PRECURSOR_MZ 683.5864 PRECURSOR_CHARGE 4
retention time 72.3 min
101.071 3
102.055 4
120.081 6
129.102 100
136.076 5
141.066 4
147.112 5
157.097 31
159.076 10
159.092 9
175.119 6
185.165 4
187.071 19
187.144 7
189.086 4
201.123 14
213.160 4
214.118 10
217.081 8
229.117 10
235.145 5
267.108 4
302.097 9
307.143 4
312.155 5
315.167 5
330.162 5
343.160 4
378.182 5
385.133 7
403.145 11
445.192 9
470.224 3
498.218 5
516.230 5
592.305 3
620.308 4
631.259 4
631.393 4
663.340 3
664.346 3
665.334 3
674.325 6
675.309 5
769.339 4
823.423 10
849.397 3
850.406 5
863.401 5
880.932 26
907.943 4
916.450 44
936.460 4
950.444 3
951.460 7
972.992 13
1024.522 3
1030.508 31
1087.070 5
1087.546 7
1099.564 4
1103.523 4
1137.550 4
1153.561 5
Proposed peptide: GVGEDTIDIAN(+0.98)SSRPINKNELEAC(+57.02)K
ID confidence: good, 90%
Not ruled out: GVGEDTIDIANSSRPIN(+0.98)KNELEAC(+57.02)K [speculative, 5%]
The peaks do not settle the modification site.
Modifications: deamidation on N11 and carbamidomethylation on C24
Elemental formula: C112H187N33O44S
Calculated mass: 2730.3130 Da
Precursor mass error: +1.3 ppm
Backbone bonds with an ion: 13 of 24
Fragment matches, assuming the first:
* 102.055 = imm. E
* 129.102 = a2
* 147.112 = y1
* 157.097 = b2
* 159.076 = GE-CO internal
* 187.071 = GE internal
* 189.086 = DT-CO internal
* 201.123 = ID-CO internal
* 214.118 = b3
* 217.081 = DT internal
* 229.117 = ID internal
* 302.097 = GED internal
* 307.143 = y2
* 315.167 = a4
* 343.160 = b4
* 378.182 = y3
* 403.145 = GEDT internal
* 445.192 = DTID internal
* 620.308 = y5
* 769.339 = b8-H2O
* 823.423 = y14(2+)
* 863.401 = y7
* 880.932 = y15(2+)
* 907.943 = y16-NH3(2+)
* 916.450 = y16(2+)
* 972.992 = y17(2+)
* 1030.508 = y18(2+)

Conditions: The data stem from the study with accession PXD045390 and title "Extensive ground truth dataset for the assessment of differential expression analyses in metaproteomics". The peptides come from proteins digested with trypsin. Data were collected with HCD fragmentation on Orbitrap Exploris 480.